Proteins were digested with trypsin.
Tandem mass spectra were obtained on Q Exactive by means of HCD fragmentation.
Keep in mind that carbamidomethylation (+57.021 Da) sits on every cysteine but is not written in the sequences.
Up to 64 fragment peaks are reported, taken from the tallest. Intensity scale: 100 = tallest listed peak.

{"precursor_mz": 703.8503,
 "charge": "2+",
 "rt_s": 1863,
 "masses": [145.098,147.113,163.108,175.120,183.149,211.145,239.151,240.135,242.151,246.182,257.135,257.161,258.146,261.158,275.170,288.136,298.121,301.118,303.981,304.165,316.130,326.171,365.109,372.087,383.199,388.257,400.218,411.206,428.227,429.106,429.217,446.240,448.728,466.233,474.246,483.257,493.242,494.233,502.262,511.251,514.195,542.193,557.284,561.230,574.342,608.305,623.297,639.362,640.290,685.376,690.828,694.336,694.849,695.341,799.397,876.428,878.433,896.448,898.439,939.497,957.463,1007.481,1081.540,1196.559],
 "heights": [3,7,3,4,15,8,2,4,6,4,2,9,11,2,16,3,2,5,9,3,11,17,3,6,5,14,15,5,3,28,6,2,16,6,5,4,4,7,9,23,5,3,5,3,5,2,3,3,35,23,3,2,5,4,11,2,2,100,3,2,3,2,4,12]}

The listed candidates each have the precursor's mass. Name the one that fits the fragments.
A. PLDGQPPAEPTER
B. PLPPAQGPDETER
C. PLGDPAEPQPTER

A, namely PLDGQPPAEPTER. The matched b and y ions number 13 for A, 4 for B and 6 for C.

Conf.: 0.99
Fragment assignments: 175.120 y1, 304.165 y2, 502.262 y4, 799.397 y7, 896.448 y8, 448.728 y8++, 1081.540 y10, 1196.559 y11, 211.145 b2, 326.171 b3, 383.199 b4, 511.251 b5, 608.305 b6, 878.433 y8-H2O, 1007.481 y9-NH3, 493.242 b5-H2O, 494.233 b5-NH3, 183.149 a2, 483.257 a5, 694.849 precursor-H2O++, 695.341 precursor-NH3++